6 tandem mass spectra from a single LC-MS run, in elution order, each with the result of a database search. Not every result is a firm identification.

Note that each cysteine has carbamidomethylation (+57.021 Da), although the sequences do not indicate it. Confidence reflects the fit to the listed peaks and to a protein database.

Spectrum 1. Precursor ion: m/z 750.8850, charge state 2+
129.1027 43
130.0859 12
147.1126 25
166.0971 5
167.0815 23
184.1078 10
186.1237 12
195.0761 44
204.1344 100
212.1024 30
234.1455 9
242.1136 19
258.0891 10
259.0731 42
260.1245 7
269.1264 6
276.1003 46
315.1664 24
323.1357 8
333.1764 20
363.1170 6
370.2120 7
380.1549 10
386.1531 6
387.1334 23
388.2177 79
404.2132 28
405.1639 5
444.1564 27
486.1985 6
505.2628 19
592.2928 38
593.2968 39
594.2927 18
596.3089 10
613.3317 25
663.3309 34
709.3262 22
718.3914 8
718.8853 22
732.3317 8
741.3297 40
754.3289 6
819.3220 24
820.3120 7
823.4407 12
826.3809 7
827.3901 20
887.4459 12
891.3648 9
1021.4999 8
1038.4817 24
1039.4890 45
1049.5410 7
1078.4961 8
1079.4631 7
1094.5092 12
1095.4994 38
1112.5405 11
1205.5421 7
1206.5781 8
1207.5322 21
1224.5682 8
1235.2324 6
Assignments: y1 = 147.1126, y2 = 234.1455, y4 = 388.2177, y6 = 613.3317, b7 = 887.4459, b9 = 1112.5405, y1-H2O = 129.1027, y1-NH3 = 130.0859, y4-H2O = 370.2120, y6-NH3 = 596.3089, y8-NH3 = 823.4407, prec-CH4SO++ = 718.3914
Match: M(ox)RLQDVQPQPGSK at M+1
Reliability: low, 60%

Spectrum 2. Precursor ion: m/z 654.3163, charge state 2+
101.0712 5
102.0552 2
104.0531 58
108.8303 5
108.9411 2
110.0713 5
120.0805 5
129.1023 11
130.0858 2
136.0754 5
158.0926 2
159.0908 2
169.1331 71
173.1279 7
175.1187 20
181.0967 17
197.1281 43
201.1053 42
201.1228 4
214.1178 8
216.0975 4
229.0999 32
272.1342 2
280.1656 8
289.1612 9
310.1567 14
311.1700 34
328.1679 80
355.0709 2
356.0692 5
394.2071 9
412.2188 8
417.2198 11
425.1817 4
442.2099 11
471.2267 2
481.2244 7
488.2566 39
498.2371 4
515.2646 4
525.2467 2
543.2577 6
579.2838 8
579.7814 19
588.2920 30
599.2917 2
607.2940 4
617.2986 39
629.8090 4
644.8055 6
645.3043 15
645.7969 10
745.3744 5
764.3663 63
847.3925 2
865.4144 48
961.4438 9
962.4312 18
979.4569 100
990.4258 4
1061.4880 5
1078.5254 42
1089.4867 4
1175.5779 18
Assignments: y1 = 175.1187, y2 = 289.1612, y3 = 417.2198, y4 = 488.2566, y5 = 617.2986, y6 = 764.3663, y7 = 865.4144, y8 = 979.4569, y9 = 1078.5254, y10 = 1175.5779, y10++ = 588.2920, b2 = 229.0999, b3 = 328.1679, b4 = 442.2099, b5 = 543.2577, y1-NH3 = 158.0926, y2-NH3 = 272.1342, y4-NH3 = 471.2267, y5-H2O = 599.2917, y8-H2O = 961.4438, y8-NH3 = 962.4312, y8-H2O++ = 481.2244, y10-H2O++ = 579.2838, y10-NH3++ = 579.7814, b3-H2O = 310.1567, b4-NH3 = 425.1817, b5-H2O = 525.2467, a2 = 201.1053, a5 = 515.2646, prec-H2O++ = 644.8055, prec-NH3++ = 645.3043, int. PV-CO = 169.1331, int. PV = 197.1281, int. VN = 214.1178, int. NT = 216.0975, int. PVN = 311.1700, int. PVNT = 412.2188, imm. Q = 101.0712, imm. E = 102.0552, imm. M = 104.0531, imm. F = 120.0805
Match: MPVNTFEAQNR at M+1
Reliability: high, 99%
Modified residues: none

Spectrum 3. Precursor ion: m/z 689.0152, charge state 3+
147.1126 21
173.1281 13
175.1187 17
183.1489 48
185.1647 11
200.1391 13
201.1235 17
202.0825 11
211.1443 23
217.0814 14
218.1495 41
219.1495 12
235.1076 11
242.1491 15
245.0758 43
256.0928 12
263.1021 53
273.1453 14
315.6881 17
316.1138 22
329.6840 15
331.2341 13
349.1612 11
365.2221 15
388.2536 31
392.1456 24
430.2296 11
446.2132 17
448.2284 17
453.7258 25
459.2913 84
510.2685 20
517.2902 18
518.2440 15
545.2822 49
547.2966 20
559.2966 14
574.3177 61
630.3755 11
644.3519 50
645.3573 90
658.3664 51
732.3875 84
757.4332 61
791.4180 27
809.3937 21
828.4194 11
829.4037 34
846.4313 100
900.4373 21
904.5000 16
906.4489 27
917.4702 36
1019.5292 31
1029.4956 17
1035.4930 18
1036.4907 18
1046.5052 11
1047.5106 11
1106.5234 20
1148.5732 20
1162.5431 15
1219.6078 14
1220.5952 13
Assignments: no ion series assigned
Match: none found

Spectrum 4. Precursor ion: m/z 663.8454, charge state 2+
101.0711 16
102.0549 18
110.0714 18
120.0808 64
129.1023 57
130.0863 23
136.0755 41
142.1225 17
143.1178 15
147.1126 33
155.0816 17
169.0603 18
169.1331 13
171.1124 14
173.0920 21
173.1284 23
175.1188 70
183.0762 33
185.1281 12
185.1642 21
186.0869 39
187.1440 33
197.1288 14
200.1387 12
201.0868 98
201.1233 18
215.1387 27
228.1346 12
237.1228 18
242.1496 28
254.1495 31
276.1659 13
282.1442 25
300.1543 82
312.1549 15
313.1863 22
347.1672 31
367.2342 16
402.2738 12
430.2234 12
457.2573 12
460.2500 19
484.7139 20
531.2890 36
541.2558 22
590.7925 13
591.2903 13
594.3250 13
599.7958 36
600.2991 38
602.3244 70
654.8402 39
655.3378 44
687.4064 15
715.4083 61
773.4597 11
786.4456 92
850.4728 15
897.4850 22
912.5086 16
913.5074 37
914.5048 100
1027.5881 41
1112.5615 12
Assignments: y1 = 147.1126, y4 = 402.2738, y7 = 687.4064, y8 = 850.4728, y10 = 1112.5615, b2 = 215.1387, y1-H2O = 129.1023, y1-NH3 = 130.0863, y2-H2O = 200.1387, y2-NH3 = 201.1233, b2-H2O = 197.1288, b3-H2O = 312.1549, a2 = 187.1440, prec-H2O++ = 654.8402, prec-NH3++ = 655.3378, imm. F = 120.0808, imm. Y = 136.0755
Match: LTDFYDAVLAAK
Reliability: medium, 75%

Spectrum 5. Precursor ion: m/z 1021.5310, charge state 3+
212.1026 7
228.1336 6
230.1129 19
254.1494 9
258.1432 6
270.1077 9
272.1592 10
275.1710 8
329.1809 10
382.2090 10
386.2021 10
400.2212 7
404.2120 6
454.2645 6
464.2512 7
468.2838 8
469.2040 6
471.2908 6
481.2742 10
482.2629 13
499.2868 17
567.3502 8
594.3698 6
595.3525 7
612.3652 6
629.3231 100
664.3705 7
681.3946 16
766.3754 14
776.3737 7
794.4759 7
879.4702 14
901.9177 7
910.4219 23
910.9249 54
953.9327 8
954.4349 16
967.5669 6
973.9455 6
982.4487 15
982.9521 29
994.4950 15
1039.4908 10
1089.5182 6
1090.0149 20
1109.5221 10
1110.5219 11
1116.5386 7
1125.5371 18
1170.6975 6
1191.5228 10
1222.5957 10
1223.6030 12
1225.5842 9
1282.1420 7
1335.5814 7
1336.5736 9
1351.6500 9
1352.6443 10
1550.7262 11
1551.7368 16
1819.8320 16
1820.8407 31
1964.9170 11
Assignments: y2 = 275.1710, y3 = 404.2120, y5 = 629.3231, y6 = 766.3754, y7 = 879.4702, y8 = 994.4950, y9 = 1109.5221, y10 = 1222.5957, y11 = 1351.6500, y13 = 1551.7368, y13++ = 776.3737, y16 = 1820.8407, y16++ = 910.9249, y17++ = 954.4349, y18 = 1964.9170, y18++ = 982.9521, y19++ = 1039.4908, y20++ = 1090.0149, y21++ = 1125.5371, y23++ = 1225.5842, y24++ = 1282.1420, b3 = 272.1592, b4 = 400.2212, b5 = 499.2868, b6 = 612.3652, y2-NH3 = 258.1432, y3-H2O = 386.2021, y16-H2O++ = 901.9177, y18-H2O++ = 973.9455, y21-H2O++ = 1116.5386, b3-H2O = 254.1494, b4-H2O = 382.2090, b5-H2O = 481.2742, b5-NH3 = 482.2629, b6-H2O = 594.3698, b6-NH3 = 595.3525, b7-H2O = 681.3946, b8-H2O = 794.4759, a5 = 471.2908, int. TQ-H2O = 212.1026, int. QV = 228.1336, int. TQ = 230.1129, int. PGD = 270.1077, int. TQV = 329.1809, y9 isotope = 1110.5219, y10 isotope = 1223.6030, y11 isotope = 1352.6443
Match: GLTQVLSLATLGSPGDAQ(deam)ELDDLHPQEQK at M+1
Reliability: low, 50%
Alternative assignments: GLTQVLSLATLGSPGDAQELDDLHPQEQK at M+2 (low, 40%)

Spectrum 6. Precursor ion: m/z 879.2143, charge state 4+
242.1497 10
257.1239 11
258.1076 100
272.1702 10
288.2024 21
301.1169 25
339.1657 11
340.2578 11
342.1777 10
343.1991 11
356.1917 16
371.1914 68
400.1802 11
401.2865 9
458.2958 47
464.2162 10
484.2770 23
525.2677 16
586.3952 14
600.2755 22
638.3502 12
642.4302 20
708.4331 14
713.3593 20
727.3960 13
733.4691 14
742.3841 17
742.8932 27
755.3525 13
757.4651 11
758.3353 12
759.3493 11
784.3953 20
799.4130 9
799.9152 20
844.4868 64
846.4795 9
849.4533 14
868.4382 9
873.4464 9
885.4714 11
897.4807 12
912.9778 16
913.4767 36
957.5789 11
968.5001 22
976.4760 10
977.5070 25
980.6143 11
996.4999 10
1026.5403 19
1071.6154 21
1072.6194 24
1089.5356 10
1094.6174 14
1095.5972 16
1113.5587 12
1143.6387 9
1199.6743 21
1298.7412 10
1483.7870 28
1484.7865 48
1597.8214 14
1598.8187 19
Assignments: y4 = 458.2958, y5 = 586.3952, y12 = 1483.7870, y13 = 1597.8214, y13++ = 799.4130, y16++ = 912.9778, y18++ = 1026.5403, b3 = 258.1076, b4 = 371.1914, b5 = 484.2770, b8 = 727.3960, y17-NH3++ = 968.5001, b7-H2O = 638.3502, a4 = 343.1991, int. QGA = 257.1239, int. GAVN = 342.1777, int. VQGA = 356.1917, int. GENV = 400.1802, y13++ isotope = 799.9152, y16++ isotope = 913.4767, y12 isotope = 1484.7865, y13 isotope = 1598.8187
Match: DAALITAAYGLGENVVQGAVNPDEYFVFKPTLK at M+3
Reliability: fairly high, 85%
Modified residues: none

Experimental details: Protein cleavage by trypsin. Which instrument and fragmentation? Q Exactive and HCD.